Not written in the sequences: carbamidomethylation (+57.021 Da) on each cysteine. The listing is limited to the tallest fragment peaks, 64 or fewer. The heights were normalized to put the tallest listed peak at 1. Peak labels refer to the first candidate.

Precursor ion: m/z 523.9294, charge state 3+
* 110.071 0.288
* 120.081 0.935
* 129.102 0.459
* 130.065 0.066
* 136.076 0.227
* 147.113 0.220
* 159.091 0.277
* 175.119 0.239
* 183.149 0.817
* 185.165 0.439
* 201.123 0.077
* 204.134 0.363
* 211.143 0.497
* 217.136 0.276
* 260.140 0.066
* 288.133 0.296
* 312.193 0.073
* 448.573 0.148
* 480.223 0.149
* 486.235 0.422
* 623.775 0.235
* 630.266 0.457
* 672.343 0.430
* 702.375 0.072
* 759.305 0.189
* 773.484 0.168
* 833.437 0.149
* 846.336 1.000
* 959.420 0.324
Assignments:
147.113	y1 +K
630.266	y5
759.305	y6 +E
846.336	y7 +S
959.420	y8 +L
623.775	y10++ +TW
486.235	y12+++ +PL
211.143	b2 +LP
129.102	y1-H2O
183.149	a2
201.123	internal LS
260.140	internal TW-CO
288.133	internal TW
312.193	internal PLT
110.071	immonium H
159.091	immonium W
ID: LPLTWLSEGCHEK (0.99)
Molecular formula: C70H108N18O21S
Share of listed intensity explained: 61%
Bond coverage: 8 of 12
Measured neutral mass: 1568.766 Da

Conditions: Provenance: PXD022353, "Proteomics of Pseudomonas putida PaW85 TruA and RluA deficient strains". Biological source: Pseudomonas putida KT2440. Sample details: strain: PaW85 (KT2440 isogenic); material: whole cells; genotype: wild type; medium: M9 glucose + casamino acids; time: mid-log phase. Digested with trypsin. Acquisition instrument: LTQ Orbitrap XL.